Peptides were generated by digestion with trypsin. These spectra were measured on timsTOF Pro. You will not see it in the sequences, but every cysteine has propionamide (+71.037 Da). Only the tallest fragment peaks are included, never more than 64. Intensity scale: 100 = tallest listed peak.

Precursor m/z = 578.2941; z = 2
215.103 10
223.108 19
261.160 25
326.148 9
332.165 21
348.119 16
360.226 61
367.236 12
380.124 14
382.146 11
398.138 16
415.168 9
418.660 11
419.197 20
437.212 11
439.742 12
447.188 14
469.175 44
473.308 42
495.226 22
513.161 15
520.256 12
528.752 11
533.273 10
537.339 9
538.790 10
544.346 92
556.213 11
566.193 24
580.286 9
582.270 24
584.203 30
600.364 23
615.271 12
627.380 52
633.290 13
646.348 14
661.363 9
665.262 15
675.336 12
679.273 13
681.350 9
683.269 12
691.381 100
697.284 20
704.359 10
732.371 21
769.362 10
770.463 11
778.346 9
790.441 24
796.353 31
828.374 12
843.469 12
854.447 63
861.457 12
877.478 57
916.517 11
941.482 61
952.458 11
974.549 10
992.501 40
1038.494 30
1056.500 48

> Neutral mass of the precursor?
The calculation (m/z − 1.00728) × 2 returns 1154.574 Da.

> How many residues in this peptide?
Number of residues: 10.

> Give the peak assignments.
691.381 [y6], 544.346 [y5], 854.447 [y7], 360.226 [y3], 941.482 [y8], 877.478 [y8-CH4SO], 627.380 [y6-CH4SO], 1056.500 [y9], 469.175 [int SYM[Oxidation]A], 473.308 [y4], 992.501 [y9-CH4SO], 796.353 [b7], 1038.494 [y9-H2O], 261.160 [y2], 790.441 [y7-CH4SO], 495.226 [int YM[Oxidation]AI], 332.165 [int M[Oxidation]AI], 398.138 [int SYM[Oxidation]], 513.161 [int DSYM[Oxidation]], 665.262 [b6-H2O], 447.188 [b4-H2O], 683.269 [b6], 528.752 [y9^2+], 382.146 [int YM[Oxidation]A], 215.103 [b2], 778.346 [b7-H2O]

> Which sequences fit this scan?
* VDSYM[Oxidation]AIVNK	0.99

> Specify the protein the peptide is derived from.
Putative GED domain-containing protein DNM1P46 (DNM1P46, Q6ZS02), residues 61 to 70; it is shared, with other genes numbering 1.

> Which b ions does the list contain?
b2, b6 and b7.

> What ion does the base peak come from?
m/z 691.381 corresponds to y6, i.e. the last 6 residues (MAIVNK), charge 1+.

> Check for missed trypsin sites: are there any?
None.